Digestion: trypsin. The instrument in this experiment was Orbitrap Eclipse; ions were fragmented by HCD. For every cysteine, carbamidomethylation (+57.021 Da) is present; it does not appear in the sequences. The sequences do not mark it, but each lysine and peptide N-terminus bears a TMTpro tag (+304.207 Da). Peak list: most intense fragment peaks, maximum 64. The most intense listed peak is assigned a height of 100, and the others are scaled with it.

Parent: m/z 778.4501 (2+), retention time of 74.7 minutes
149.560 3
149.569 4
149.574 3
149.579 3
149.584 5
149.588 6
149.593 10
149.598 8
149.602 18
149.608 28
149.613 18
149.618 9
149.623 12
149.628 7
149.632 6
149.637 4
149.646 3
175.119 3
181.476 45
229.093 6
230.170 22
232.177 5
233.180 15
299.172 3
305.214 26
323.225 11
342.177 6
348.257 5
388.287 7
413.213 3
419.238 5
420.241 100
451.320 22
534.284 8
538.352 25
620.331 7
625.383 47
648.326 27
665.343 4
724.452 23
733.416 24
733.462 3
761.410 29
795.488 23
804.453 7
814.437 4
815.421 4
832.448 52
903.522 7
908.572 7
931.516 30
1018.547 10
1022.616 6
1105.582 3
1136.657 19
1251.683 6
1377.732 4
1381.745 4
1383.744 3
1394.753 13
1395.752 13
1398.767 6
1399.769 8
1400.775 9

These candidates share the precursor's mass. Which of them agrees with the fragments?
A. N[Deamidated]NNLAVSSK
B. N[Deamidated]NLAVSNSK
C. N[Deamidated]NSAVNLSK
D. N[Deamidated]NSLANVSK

Answer A: N[Deamidated]NNLAVSSK. Match counts for b and y ions: 16 for A, 8 for B, 8 for C and 8 for D.

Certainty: 0.99
Identified fragments: {"229.09": "int. NN", "299.17": "int. NLA", "305.21": "cleaved tag", "342.18": "int. NNL", "413.21": "int. NNLA", "420.24": "b1", "451.32": "y1", "534.28": "b2", "538.35": "y2", "620.33": "a3", "625.38": "y3", "648.33": "b3", "724.45": "y4", "733.42": "a4", "761.41": "b4", "795.49": "y5", "804.45": "a5", "814.44": "b5-H2O", "815.42": "b5-NH3", "832.45": "b5", "903.52": "a6", "908.57": "y6", "931.52": "b6", "1018.55": "b7", "1022.62": "y7", "1105.58": "b8", "1136.66": "y8"}